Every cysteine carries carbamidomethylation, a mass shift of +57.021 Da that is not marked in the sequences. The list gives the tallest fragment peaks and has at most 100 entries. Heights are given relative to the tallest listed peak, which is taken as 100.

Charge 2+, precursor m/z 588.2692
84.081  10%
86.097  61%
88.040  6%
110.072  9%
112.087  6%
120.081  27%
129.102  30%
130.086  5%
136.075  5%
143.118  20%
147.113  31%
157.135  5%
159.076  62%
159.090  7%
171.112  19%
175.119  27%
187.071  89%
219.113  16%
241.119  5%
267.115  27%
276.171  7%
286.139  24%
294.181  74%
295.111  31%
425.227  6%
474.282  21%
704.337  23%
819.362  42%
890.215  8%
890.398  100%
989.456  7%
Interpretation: DAVADDDLWR (prob. 99%)
Theoretical neutral mass: 1174.5255 Da
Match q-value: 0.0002
Identified fragments: 175.119 [y1]; 474.282 [y3]; 704.337 [y5]; 819.362 [y6]; 890.398 [y7]; 187.071 [b2]; 286.139 [b3]; 88.040 [a1]; 159.076 [a2]; 143.118 [int AV-CO]; 171.112 [int AV]; 86.097 [Imm-L/I]; 112.087 [Imm-R-NH3]; 159.090 [Imm-W]

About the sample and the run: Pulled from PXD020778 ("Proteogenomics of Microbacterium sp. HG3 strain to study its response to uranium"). Origin (species): Microbacterium sp. Conditions of this sample: strain: HG3. Enzymatic digestion was performed using trypsin. Acquisition was done on Q Exactive HF.